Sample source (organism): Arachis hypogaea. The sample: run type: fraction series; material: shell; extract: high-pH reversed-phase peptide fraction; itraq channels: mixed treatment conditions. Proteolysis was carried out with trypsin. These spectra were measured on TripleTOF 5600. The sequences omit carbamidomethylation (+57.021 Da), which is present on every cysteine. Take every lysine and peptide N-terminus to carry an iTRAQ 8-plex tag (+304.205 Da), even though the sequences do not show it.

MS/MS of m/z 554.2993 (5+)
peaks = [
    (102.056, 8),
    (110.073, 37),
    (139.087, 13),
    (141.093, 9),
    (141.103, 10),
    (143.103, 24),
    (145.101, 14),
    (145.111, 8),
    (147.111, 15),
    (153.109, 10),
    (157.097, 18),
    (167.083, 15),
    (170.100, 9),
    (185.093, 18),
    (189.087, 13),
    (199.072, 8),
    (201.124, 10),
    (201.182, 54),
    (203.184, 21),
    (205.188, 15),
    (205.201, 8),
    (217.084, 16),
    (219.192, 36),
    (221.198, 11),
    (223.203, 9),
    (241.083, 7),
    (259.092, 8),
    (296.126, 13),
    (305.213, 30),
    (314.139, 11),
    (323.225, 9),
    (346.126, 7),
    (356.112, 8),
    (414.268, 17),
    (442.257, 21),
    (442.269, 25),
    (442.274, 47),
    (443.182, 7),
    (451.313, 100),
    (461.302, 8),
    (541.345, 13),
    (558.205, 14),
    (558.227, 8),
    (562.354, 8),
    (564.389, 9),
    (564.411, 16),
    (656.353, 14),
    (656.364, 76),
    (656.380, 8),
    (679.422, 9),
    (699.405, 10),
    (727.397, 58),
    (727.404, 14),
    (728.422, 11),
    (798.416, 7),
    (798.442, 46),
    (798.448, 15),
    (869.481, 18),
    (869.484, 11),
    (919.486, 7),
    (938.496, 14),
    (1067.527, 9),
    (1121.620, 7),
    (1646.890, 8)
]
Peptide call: HVDAAASEEKPSEEDLK
Assignment confidence: 99%
Other contenders: -
Mods: only the fixed ones; Calculated mass: 2766.4804 Da; Precursor mass error: -7.3 ppm; Bond coverage: 10 of 16
Annotated peaks:
ion	m/z
E immonium	102.056
H immonium	110.073
whole tag	305.213
int SEE	346.126
b1	442.269
y1	451.313
b2	541.345
int PSEED	558.205
y2	564.411
b3	656.364
y3	679.422
a4	699.405
b4	727.404
b5	798.442
b6	869.481
y5-H2O	919.486
b7-H2O	938.496
b8-H2O	1067.527
y7	1121.620
b10	1646.890